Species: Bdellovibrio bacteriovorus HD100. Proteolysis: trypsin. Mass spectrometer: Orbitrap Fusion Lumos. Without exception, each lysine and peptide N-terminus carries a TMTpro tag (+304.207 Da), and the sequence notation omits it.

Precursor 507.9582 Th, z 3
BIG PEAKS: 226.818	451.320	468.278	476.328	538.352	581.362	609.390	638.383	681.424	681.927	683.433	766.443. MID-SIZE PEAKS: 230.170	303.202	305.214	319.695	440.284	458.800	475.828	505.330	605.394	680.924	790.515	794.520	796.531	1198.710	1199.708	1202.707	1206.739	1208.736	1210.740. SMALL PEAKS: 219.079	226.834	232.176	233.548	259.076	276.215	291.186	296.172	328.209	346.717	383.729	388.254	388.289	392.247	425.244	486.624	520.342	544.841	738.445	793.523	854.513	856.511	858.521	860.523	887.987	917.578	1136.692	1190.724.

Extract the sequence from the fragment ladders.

The neutral mass of the precursor (m/z 507.9582, 3+) is 1520.853 Da.

Start at 19.018 (water plus a proton) and follow the y series from the C-terminus:
y1 451.320: +432.302 = K(+304.21)
y2 538.352: +87.032 = S
y3 609.390: +71.038 = A
Between the last y ion and the whole peptide (MH+): 912.47 = a gap of unknown composition

b ladder, read from the N-terminal end, beginning with a proton (1.007):
b1 468.278: +467.271 = Y with the terminal +304.21
b2 581.362: +113.084 = L/I
b3 638.383: +57.021 = G
b4 766.443: +128.060 = Q

The complement of y 609.390 lies 147.03 from b 766.443: M(+15.99)

The match is the peptide YLGQM(ox)ASK. Its calculated mass is 1520.852 Da. The mass differences alone cannot distinguish L from I.

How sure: 99%
Matched peaks: whole tag (305.214), a1 (440.284), y1 (451.320), b1 (468.278), prec-CH4SO³⁺ (486.624), y2-H2O (520.342), y2 (538.352), b2 (581.362), y3 (609.390), b3 (638.383), a4 (738.445), b4 (766.443)